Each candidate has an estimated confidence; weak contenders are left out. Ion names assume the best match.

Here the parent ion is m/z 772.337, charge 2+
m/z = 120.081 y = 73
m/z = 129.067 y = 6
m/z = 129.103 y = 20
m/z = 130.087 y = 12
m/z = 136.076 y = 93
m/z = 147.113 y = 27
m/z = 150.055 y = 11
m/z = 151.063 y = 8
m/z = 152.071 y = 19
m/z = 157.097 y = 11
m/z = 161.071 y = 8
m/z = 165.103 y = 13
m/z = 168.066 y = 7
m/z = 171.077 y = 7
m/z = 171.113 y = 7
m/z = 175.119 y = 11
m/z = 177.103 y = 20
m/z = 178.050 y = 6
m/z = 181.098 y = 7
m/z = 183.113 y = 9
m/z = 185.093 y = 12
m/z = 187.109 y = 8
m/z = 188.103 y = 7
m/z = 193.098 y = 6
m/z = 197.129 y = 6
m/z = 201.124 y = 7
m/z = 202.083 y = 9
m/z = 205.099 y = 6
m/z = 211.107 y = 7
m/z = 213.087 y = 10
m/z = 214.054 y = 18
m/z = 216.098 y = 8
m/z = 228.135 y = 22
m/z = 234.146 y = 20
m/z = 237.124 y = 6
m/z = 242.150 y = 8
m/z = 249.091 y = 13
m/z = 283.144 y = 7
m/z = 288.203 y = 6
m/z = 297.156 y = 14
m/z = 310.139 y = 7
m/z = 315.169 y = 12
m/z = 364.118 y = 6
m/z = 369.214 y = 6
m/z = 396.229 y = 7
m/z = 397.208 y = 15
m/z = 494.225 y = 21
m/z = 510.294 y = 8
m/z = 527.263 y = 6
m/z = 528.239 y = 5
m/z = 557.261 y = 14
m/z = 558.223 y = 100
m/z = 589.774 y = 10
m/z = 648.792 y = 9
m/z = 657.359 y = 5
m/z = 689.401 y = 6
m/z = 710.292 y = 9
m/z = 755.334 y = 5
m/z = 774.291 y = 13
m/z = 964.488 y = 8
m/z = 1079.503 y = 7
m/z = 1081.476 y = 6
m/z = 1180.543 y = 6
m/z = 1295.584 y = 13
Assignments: y1 (147.113), y2 (234.146), y3 (397.208), y4 (510.294), y5 (657.359), y8 (964.488), y9 (1079.503), y11 (1295.584), b2 (249.091), b3 (364.118), y1-H2O (129.103), y1-NH3 (130.087), b2-CH4SO (185.093), imm F (120.081), imm Y (136.076)
Potential peptides:
1. TM[Oxidation]DTDGSYFLYSK (very high, 99%)
Mods: oxidation on M2; Formula: C68H98N14O25S; Calculated mass: 1542.6548 Da; Share of listed intensity explained: 38%; Cleavages seen: 9 of 12; Measured neutral mass: 1542.659 Da; Residues whose order the peaks leave open: T1-M2, G6-Y8

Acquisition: The sample under study is from Homo sapiens. Recorded for this sample: strain: BT-549; material: cells; genotype: Flag-STING expression; treatment: anti-Flag immunoprecipitation. The peptides result from digestion with trypsin. Fragmentation by HCD; spectra measured on LTQ Orbitrap Elite.